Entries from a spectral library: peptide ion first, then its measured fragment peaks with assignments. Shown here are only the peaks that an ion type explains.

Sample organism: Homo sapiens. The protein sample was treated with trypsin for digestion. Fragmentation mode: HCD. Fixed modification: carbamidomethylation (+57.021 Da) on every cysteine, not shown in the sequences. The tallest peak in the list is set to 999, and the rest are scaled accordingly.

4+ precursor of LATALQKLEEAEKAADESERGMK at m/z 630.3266
1. 1093.495[235] <y10>
2. 1022.458[198] <y9>
3. 960.970[189] <y17^2+>
4. 951.420[148] <y8>
5. 896.923[280] <y16^2+>
6. 840.379[160] <y15^2+>
7. 836.391[181] <y7>
8. 778.726[122] <y21^3+>
9. 611.300[122] <y11^2+>
10. 547.249[112] <y10^2+>
11. 286.176[146] <b3>
12. 268.165[116] <b3-H2O>
13. 242.150[173] <internal LQ>
14. 185.128[430] <b2>
15. 173.092[289] <internal AT>
16. 157.134[680] <a2>
17. 155.082[110] <internal AT-H2O>
18. 147.113[252] <y1>
19. 145.097[233] <internal AT-CO>
20. 130.086[190] <y1-NH3>
21. 129.102[999] <y1-H2O>
22. 102.055[156] <imm(E)>
23. 101.071[167] <imm(Q)>
Conf.: 99%

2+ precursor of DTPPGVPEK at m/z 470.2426
1. 723.404[462] <y7>
2. 626.351[547] <y6>
3. 577.297[95] <internal PPGVPE>
4. 529.300[60] <y5>
5. 373.208[327] <y3>
6. 362.205[999] <y7^2+>
7. 351.203[169] <internal PPGV>
8. 313.679[234] <y6^2+>
9. 296.124[31] <b3-H2O>
10. 254.150[31] <internal PGV>
11. 227.103[44] <internal PE>
12. 217.082[107] <b2>
13. 199.071[26] <b2-H2O>
14. 189.087[302] <a2>
15. 147.113[136] <y1>
16. 130.087[64] <y1-NH3>
17. 129.103[105] <y1-H2O>
Conf.: 99%